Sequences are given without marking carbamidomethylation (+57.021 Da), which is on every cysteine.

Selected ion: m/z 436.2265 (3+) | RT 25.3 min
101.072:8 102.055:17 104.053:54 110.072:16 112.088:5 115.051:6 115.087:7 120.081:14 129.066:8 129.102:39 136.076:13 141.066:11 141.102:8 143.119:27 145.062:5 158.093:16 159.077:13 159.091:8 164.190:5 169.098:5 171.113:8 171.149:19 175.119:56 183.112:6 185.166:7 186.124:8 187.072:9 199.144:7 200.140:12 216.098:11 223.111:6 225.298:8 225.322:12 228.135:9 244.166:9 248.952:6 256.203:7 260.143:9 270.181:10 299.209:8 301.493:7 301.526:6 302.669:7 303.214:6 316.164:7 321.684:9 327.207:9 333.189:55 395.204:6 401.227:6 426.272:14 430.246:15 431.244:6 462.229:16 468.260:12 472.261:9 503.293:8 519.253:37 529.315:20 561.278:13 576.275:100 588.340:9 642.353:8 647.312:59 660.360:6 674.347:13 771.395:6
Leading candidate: MKAVVMAGGEGTR (confidence 98%)
Modified residues: none
Chemical formula: C53H95N17O17S2
Precursor mass error: +3.3 ppm
Bonds covered: 9 of 12
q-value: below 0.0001
Peak labels: 101.072 (AG-CO internal); 102.055 (imm(E)); 104.053 (imm(M)); 112.088 (imm(R-NH3)); 115.051 (GG internal); 129.066 (AG internal); 141.066 (GT-H2O internal); 143.119 (AV-CO internal); 158.093 (y1-NH3); 159.077 (GT internal); 171.113 (AV internal); 171.149 (VV-CO internal); 175.119 (y1); 187.072 (GE internal); 199.144 (VV internal); 200.140 (KA internal); 260.143 (b2); 270.181 (AVV internal); 299.209 (KAV internal); 316.164 (y3-NH3); 333.189 (y3); 430.246 (b4); 462.229 (y4); 519.253 (y5); 529.315 (b5); 576.275 (y6); 642.353 (b6-H2O); 647.312 (y7); 660.360 (b6); 771.395 (b8-NH3)

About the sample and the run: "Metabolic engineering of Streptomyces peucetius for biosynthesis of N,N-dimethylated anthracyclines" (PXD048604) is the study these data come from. The specimen is from Streptomyces peucetius subsp. caesius. Digested with trypsin. Spectra from Q Exactive HF, fragmentation method HCD.